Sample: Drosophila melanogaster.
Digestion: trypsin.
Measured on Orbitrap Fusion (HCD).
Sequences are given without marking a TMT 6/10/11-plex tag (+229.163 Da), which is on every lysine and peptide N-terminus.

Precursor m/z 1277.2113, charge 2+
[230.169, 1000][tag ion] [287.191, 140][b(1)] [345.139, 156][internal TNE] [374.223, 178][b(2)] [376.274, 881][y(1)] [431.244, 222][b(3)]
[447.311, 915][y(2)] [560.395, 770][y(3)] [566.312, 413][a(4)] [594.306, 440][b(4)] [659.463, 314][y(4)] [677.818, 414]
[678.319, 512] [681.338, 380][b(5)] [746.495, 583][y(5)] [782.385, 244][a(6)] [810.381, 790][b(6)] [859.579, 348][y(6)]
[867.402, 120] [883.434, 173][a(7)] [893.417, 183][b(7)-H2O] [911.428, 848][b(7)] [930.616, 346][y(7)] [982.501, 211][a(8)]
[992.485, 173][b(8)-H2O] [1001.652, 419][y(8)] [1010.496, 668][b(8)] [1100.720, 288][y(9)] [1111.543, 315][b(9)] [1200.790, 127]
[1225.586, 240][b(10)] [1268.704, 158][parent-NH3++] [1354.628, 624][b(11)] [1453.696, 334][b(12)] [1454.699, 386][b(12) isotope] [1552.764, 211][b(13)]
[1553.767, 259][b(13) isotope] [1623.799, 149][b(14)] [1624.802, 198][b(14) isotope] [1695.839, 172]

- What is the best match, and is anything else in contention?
  GSGYSETVTNEVVAALSVLAK
Estimated confidence: 0.99
Alternatives: none

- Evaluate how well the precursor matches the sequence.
  Error -0.9 ppm vs. calculated m/z 1277.2124.

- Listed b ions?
  b1, b2, b3, b4, b5, b6, b7, b8, b9, b10, b11, b12, b13 and b14.

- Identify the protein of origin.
  RNA-binding protein Pasilla (ps, A0A0B4KGY6), residues 536 to 556; number of other genes with the same peptide: 1.